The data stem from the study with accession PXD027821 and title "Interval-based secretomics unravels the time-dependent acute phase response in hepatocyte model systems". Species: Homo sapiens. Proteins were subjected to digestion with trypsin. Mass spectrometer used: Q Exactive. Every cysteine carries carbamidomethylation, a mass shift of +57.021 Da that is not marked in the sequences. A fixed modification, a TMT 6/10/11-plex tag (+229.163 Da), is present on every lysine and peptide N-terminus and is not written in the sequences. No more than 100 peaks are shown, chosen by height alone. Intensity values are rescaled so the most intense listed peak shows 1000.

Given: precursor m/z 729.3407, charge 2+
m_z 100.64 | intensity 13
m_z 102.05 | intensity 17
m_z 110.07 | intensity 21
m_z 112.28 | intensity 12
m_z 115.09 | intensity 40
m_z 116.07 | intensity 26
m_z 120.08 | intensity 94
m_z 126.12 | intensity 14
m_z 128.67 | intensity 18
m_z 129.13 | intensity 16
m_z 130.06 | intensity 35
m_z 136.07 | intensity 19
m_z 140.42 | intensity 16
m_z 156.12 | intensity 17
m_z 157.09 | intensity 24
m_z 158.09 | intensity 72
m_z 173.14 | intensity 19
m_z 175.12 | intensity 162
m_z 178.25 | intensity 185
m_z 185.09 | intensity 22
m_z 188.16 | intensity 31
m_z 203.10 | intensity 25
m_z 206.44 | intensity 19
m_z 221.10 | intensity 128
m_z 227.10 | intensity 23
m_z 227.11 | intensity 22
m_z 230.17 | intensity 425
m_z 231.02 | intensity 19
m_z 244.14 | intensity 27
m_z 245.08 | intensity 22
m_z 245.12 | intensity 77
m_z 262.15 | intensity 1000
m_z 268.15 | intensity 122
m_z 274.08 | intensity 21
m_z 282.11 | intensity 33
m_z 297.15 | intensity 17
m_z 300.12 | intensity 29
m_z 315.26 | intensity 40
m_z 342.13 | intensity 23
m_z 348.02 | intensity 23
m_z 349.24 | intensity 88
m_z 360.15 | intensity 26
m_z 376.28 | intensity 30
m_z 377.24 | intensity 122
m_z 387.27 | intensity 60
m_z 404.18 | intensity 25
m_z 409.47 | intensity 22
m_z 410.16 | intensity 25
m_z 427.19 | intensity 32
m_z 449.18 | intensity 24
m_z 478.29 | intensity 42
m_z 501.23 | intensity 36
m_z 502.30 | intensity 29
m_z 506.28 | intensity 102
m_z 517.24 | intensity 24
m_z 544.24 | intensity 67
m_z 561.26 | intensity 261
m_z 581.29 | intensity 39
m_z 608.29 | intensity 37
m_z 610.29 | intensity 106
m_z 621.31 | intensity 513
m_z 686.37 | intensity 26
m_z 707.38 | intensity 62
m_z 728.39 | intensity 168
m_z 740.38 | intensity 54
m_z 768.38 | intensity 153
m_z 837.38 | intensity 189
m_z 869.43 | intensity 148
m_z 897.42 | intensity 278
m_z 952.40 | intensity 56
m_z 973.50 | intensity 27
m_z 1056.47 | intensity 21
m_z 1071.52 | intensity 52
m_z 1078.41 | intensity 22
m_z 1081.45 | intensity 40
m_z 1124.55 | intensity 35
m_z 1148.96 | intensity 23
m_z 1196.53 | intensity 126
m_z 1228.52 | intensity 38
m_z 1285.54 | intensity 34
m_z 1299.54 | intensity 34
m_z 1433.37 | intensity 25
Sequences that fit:
#1 FEDFEPSDSR: confident, 99%
PTMs: only the fixed ones; Monoisotopic mass: 1456.6673 Da; Matched intensity: 68%; Bonds covered: 7 of 9; Protein: E3 ubiquitin-protein ligase HECTD3 (HECTD3, Q5T447); Protein positions: 760-769; Protein's organism: Homo sapiens
What each peak is: 175.12 y1 +R, 262.15 y2 +S, 561.26 y5 +PSD, 837.38 y7 +FE, 952.40 y8 +D, 1081.45 y9 +E, 377.24 b1 +F, 506.28 b2 +E, 621.31 b3 +D, 768.38 b4 +F, 897.42 b5 +E, 1196.53 b8 +PSD, 158.09 y1-NH3, 244.14 y2-H2O, 245.12 y2-NH3, 360.15 y3-NH3, 544.24 y5-NH3, 349.24 a1, 478.29 a2, 740.38 a4, 869.43 a5, 185.09 internal PS, 227.10 internal EP, 245.08 internal ED, 282.11 internal PSD-H2O, 300.12 internal PSD, 102.05 imm(E), 120.08 imm(F), 230.17 intact tag, 126.12 reporter, 129.13 reporter